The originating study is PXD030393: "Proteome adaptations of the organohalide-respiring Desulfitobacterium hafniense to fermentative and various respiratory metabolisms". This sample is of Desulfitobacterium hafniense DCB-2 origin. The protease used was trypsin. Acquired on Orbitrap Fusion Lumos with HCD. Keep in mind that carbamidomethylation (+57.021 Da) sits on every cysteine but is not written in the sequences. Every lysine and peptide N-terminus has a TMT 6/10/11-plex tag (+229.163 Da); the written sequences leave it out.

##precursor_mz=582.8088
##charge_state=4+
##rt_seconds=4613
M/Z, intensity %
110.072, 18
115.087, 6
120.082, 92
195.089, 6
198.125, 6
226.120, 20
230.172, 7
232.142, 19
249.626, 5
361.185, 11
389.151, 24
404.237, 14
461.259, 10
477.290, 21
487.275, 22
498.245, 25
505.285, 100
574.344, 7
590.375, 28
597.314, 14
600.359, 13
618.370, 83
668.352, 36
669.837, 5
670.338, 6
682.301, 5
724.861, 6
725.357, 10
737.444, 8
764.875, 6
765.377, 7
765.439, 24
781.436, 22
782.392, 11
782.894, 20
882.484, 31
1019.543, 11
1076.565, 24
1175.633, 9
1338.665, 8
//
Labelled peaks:
ion	m/z
y2	232.142
y3	361.185
y4	498.245
y4²⁺	249.626
y5	597.314
y6	668.352
y7	781.436
y8	882.484
y9	1019.543
y10	1076.565
y11	1175.633
y12	1338.665
y12²⁺	669.837
y14²⁺	782.392
b2	404.237
b3	505.285
b4	618.370
b5	765.439
y13-H2O²⁺	724.861
y13-NH3²⁺	725.357
b3-H2O	487.275
b4-H2O	600.359
a3	477.290
a4	590.375
a5	737.444
int. GH	195.089
int. PQ-CO	198.125
int. PQ	226.120
int. PQM(diox)	389.151
int. PQM(diox)VGH	682.301
imm. H	110.072
imm. F	120.082
whole tag	230.172
y12²⁺ M+1	670.338
y14²⁺ M+1	782.894
Best hit: SSTIFPQM(diox)VGHTIAVHEGR
Conf.: fairly high, 90%
PTMs: dioxidation on M8; Chemical formula: C98[13C]4H163N28[15N]O31S; Mass error: +7.1 ppm; Matched intensity: 96%; Bonds covered: 15 of 18; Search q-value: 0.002; Source protein: Small ribosomal subunit protein uS19 (rpsS, B8G1X0); Position in protein: 37-55; Species: Desulfitobacterium hafniense